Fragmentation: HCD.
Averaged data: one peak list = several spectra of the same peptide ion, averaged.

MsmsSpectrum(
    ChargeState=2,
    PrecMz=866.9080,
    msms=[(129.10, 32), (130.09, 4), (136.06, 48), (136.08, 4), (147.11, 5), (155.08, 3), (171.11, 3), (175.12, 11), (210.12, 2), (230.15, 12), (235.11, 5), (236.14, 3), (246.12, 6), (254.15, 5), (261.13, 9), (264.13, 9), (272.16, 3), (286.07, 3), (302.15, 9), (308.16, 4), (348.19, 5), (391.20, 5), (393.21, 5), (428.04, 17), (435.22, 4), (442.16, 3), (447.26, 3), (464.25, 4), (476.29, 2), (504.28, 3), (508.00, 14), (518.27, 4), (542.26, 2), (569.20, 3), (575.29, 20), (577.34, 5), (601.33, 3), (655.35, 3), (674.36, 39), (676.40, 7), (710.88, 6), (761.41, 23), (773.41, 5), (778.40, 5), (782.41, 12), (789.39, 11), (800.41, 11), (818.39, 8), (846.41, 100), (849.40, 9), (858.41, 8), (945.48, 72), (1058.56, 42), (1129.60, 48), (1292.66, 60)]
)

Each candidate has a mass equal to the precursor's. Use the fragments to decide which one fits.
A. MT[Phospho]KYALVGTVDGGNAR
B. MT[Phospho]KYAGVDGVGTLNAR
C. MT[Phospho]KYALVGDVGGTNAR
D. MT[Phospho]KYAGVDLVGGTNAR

MT[Phospho]KYALVGDVGGTNAR, choice C.

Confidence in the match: very high
Ion assignments:
| m/z | ion |
|---|---|
| 136.08 | imm Y |
| 175.12 | y1 |
| 235.11 | internal-YA |
| 348.19 | internal-YAL |
| 447.26 | internal-YALV |
| 476.29 | internal-KYAL |
| 518.27 | y5 |
| 575.29 | y6 |
| 674.36 | y7 |
| 710.88 | y14^2+ |
| 789.39 | y8 |
| 846.41 | y9 |
| 945.48 | y10 |
| 1058.56 | y11 |
| 1129.60 | y12 |
| 1292.66 | y13 |